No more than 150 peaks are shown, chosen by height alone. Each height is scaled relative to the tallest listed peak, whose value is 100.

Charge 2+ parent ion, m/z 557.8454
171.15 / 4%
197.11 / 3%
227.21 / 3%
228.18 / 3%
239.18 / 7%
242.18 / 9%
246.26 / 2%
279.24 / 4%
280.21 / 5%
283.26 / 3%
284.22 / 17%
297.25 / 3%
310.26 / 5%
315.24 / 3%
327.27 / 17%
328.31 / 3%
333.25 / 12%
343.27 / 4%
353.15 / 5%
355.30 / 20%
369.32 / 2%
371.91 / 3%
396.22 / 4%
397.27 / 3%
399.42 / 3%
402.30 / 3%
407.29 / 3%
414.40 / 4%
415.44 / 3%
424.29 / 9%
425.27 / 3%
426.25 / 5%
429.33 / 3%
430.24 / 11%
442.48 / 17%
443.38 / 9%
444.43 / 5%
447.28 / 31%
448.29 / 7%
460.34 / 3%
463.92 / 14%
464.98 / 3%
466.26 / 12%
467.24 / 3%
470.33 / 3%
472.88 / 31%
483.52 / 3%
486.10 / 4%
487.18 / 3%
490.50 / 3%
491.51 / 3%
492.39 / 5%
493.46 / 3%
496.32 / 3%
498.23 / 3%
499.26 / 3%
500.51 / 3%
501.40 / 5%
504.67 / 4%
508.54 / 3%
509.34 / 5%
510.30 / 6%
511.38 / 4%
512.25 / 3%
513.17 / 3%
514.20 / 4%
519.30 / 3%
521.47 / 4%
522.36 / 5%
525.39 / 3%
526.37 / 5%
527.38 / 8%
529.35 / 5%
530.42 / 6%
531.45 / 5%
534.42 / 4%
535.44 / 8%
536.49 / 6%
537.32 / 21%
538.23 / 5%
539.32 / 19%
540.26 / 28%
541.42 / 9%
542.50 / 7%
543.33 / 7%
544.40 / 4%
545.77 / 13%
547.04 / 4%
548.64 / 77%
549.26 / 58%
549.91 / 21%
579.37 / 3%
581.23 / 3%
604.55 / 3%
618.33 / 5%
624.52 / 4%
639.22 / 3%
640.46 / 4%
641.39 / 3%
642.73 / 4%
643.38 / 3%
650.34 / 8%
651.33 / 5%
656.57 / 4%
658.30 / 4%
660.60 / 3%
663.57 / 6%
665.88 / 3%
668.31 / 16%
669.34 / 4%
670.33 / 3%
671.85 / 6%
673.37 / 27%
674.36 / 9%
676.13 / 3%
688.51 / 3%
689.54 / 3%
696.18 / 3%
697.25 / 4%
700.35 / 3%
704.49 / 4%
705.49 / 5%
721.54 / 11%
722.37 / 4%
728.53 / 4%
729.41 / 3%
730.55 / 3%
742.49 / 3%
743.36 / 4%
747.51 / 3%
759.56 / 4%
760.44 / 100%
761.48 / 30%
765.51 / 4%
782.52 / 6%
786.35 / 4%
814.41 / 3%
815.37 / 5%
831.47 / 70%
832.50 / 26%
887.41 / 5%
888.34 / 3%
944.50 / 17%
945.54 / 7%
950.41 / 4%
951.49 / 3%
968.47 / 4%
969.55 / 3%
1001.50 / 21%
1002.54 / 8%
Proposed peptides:
1. IGLASLLNSVK (prob. 0.99)
Formula: C50H91N13O15 | Calculated monoisotopic mass: 1113.6758 Da | Precursor error: +0.4 ppm | Explained intensity: 52% | Bonds covered: 9 of 10 | Precursor neutral mass: 1113.676 Da | Order taken from the database: none
Fragment assignments:
  171.15 b2
  246.26 y2
  284.22 b3
  327.27 a4
  333.25 y3
  355.30 b4
  424.29 b5-H2O
  425.27 b5-H2O isotope
  430.24 y4-NH3
  442.48 b5
  447.28 y4
  448.29 y4 isotope
  472.88 y9²⁺
  527.38 a6
  537.32 b6-H2O
  538.23 b6-H2O isotope
  548.64 precursor-H2O²⁺
  650.34 b7-H2O
  668.31 b7
  669.34 b7 isotope
  673.37 y6
  674.36 y6 isotope
  760.44 y7
  761.48 y7 isotope
  782.52 b8
  831.47 y8
  832.50 y8 isotope
  944.50 y9
  945.54 y9 isotope
  968.47 b10
  969.55 b10 isotope
  1001.50 y10
  1002.54 y10 isotope

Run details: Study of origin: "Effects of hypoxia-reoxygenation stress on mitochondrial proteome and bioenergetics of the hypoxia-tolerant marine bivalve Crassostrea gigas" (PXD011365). Derived from Magallana gigas. The protease here was trypsin. Fragment tolerance: 0.5 m/z.